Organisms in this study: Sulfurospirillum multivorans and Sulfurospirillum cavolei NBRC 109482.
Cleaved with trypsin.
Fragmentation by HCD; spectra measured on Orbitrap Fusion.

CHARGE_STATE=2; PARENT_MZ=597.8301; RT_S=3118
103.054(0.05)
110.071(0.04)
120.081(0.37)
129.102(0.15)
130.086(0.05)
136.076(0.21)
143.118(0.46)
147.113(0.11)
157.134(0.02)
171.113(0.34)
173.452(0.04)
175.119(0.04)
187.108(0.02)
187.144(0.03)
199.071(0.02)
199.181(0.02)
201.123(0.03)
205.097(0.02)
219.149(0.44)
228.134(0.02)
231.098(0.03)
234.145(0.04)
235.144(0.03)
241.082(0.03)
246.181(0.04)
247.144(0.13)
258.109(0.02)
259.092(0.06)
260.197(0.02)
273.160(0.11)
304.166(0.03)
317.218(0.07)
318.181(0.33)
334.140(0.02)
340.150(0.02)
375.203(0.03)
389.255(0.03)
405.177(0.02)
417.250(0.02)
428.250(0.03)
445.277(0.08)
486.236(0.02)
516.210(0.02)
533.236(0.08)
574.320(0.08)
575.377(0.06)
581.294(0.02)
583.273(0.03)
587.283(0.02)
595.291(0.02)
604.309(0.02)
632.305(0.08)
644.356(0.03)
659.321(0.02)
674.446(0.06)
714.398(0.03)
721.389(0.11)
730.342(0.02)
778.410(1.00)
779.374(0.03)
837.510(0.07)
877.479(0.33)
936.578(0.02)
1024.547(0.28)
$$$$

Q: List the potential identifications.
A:
1. AVFVGFEQAVK (99%)

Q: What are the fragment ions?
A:
120.081 imm. F
129.102 y(1)-H2O
130.086 y(1)-NH3
143.118 a(2)
147.113 y(1)
171.113 b(2)
205.097 GF internal
219.149 VF-CO internal
246.181 y(2)
247.144 VF internal
258.109 EQ internal
304.166 FVG internal
317.218 y(3)
318.181 b(3)
334.140 GFE internal
389.255 a(4)
405.177 FEQ internal
417.250 b(4)
428.250 y(4)-NH3
445.277 y(4)
574.320 y(5)
721.389 y(6)
778.410 y(7)
877.479 y(8)
1024.547 y(9)

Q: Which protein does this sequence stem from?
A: Pyridoxine 5'-phosphate synthase (pdxJ, A0AA86DZK6, Sulfurospirillum multivorans), residues 242 to 252.

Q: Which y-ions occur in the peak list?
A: y1, y2, y3, y4, y5, y6, y7, y8 and y9.

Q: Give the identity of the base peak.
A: The ion at m/z 778.410 is y(7), corresponding to the last 7 residues (GFEQAVK), charge 1+.